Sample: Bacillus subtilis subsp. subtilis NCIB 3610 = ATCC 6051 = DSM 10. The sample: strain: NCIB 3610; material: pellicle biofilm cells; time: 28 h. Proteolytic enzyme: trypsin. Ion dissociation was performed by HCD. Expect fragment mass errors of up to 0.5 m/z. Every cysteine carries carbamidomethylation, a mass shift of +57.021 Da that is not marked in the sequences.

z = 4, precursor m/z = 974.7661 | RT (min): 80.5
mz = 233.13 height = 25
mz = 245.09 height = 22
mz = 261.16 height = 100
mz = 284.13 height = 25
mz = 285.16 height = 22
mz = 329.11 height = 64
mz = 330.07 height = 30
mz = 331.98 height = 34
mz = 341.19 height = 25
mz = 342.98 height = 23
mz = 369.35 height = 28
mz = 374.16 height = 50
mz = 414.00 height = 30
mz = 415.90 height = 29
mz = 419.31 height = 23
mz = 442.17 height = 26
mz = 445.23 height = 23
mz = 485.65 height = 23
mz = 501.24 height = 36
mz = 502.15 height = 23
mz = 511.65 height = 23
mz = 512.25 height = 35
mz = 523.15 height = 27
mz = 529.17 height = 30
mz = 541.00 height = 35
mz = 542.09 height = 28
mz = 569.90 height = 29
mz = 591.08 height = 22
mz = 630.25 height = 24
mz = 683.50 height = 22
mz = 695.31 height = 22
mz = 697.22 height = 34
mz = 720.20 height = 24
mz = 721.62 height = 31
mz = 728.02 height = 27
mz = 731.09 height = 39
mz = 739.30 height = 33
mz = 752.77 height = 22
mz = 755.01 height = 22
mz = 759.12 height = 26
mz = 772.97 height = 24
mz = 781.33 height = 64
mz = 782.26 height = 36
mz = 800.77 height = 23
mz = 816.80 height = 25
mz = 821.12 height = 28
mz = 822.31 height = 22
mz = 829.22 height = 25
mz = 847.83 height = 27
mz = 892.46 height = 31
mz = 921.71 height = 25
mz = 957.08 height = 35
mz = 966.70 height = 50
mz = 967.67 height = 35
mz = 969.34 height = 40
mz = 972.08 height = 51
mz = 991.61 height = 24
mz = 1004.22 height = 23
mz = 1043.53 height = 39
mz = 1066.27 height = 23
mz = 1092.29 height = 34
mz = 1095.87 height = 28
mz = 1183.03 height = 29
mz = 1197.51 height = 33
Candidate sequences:
  AAWLSPILGGIIGGGLMLGIAPYLPSDQNQATETASANK, 0.90
Mods: none
Chemical formula: C174H279N45O54S
Calculated monoisotopic mass: 3895.0190 Da
Share of listed intensity explained: 24%
Protein: Serine protease Do-like HtrB (htrB, Q9R9I1)
Observed mass: 3895.035 Da
Order not fixed by the main ion series: A1-W3, P6-I7, L8-L24, P25-Q30, T34-A35, N38-K39
Matched peaks: 261.16 (y_2), 329.11 (b_3), 331.98 (y_3), 419.31 (y_4), 442.17 (b_4), 529.17 (b_5), 591.08 (y_6), 720.20 (y_7), 739.30 (b_7), 781.33 (y_15^2), 821.12 (y_8), 892.46 (y_9)